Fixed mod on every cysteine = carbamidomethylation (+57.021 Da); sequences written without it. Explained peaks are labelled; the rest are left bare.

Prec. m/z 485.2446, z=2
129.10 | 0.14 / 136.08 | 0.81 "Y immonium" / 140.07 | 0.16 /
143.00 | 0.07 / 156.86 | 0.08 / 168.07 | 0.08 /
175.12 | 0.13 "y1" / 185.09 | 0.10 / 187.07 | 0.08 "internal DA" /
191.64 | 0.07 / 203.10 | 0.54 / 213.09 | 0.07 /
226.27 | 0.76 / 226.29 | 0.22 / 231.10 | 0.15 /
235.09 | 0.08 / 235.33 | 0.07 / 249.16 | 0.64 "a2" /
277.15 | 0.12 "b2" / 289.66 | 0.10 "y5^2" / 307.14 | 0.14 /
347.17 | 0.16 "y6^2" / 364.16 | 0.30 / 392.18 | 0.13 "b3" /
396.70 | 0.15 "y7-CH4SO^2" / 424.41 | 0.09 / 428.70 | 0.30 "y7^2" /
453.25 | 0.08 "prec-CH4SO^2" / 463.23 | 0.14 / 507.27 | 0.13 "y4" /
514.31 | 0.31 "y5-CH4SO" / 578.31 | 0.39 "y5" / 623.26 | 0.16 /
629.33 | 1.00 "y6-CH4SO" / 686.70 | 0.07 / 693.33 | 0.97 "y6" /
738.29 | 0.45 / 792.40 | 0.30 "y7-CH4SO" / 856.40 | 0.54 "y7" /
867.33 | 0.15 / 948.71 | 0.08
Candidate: IYDAGM[Oxidation]KR
Confidence: 99%
Error: -0.3 ppm
Explained intensity: 60%
Bonds covered: 5 of 7
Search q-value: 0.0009
Protein: Uncharacterized protein (CHLRE_09g388200v5, A8IZK3)
Stretches of unproven order: G5-K7

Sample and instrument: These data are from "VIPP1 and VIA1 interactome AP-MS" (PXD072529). The study's record names Synechocystis sp. PCC 6803 and Chlamydomonas reinhardtii. Recorded for this sample: extract: co-immunoprecipitation eluate, in-gel trypsin digest. Cleaved with trypsin. Fragmentation technique: HCD.